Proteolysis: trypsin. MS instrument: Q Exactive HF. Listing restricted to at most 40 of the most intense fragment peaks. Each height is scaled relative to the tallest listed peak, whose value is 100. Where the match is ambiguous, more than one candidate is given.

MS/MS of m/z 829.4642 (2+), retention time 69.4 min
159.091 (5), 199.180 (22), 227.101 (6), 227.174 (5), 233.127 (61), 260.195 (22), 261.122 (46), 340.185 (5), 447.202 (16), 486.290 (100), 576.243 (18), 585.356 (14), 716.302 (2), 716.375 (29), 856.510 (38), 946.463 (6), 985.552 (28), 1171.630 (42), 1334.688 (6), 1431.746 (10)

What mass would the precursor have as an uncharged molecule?
Subtract 1.00728 from the m/z and multiply the result by 2: 1656.914 Da.

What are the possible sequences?
LLPYWEGTIVPEIK
Estimated confidence: secure, 99%

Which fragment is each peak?
260.195 = y2+ | 486.290 = y4+ | 585.356 = y5+ | 856.510 = y8+ | 985.552 = y9+ | 1171.630 = y10+ | 1334.688 = y11+ | 1431.746 = y12+ | 716.375 = y12++ | 227.174 = b2+ | 199.180 = a2+ | 227.101 = PE internal | 233.127 = PY-CO internal | 261.122 = PY internal | 340.185 = PEI internal | 447.202 = PYW internal | 576.243 = PYWE internal | 159.091 = imm. W

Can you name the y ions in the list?
y2, y4, y5, y8, y9, y10, y11 and y12.